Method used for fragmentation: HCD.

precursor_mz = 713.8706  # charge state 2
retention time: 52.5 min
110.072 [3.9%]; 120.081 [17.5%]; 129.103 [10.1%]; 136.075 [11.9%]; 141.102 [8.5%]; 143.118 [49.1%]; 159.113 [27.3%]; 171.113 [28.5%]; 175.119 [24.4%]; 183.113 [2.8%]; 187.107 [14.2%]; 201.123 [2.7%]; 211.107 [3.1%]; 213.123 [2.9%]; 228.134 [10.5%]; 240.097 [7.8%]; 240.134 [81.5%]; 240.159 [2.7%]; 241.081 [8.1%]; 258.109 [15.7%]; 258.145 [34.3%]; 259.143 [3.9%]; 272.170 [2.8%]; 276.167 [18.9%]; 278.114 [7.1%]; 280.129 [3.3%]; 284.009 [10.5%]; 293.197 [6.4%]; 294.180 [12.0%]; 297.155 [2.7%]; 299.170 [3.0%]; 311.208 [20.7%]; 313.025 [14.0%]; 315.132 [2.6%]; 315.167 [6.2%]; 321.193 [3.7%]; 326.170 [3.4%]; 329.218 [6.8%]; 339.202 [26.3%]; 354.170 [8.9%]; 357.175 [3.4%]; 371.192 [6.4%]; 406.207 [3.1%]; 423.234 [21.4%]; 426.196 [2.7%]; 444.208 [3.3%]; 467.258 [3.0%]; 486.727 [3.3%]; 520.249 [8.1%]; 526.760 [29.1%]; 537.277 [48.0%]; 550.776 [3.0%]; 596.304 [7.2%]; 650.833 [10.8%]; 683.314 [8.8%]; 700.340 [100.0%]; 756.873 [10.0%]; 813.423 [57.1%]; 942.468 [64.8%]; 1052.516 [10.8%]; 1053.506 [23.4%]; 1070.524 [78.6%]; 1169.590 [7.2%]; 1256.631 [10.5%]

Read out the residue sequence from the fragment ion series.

The precursor has m/z 713.8706 and charge 2+, which gives a neutral mass of 1425.727 Da.

y series, reading in from the C-terminus, initial value water plus a proton (19.018):
y1 175.119: +156.101 = R
y2 276.167: +101.048 = T
y3 423.234: +147.067 = F
y4 537.277: +114.043 = N
y5 700.340: +163.063 = Y
y6 813.423: +113.083 = L/I
y7 942.468: +129.045 = E
y8 1070.524: +128.056 = Q
y9 1169.590: +99.066 = V
y10 1256.631: +87.041 = S
Remaining mass between the last y ion and MH+: 170.10 = possibly A + V, or G + L/I (order not shown)

b ions, from the N-terminus, starting at a proton (1.007):
b2 171.113: +170.106 = possibly A + V, or G + L/I (order not shown)
b3 258.145: +87.032 = S

What the steps support is <170.106>SVQELYNFTR; they leave the rest open. Each L may be isoleucine.

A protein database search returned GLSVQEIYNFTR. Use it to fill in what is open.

GL weighs 170.106, for the gap of 170.106.
Peptide mass: 1425.725 Da (calculated).

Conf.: 0.99
Peak labels: 700.34 = y5 | 240.13 = b3-18 | 1070.52 = y8 | 942.47 = y7 | 813.42 = y6 | 143.12 = a2 | 537.28 = y4 | 258.15 = b3 | 526.76 = y8-18(2+) | 171.11 = b2 | 159.11 = int SV-28 | 339.20 = b4-18 | 175.12 = y1 | 1053.51 = y8-17 | 423.23 = y3 | 276.17 = y2 | 120.08 = imm(F) | 258.11 = int QE | 187.11 = int SV | 136.08 = imm(Y) | 1052.52 = y8-18 | 228.13 = int VQ | 1256.63 = y10 | 683.31 = y5-17 | 520.25 = y4-17 | 240.10 = int QE-18 | 1169.59 = y9 | 596.30 = b6-18 | 278.11 = int YN | 371.19 = int QEI | 315.17 = int SVQ | 259.14 = y2-17 | 357.18 = int VQE | 444.21 = int SVQE | 406.21 = y3-17 | 467.26 = b5-18 | 183.11 = int LS-18 | 297.16 = int SVQ-18 | 201.12 = int LS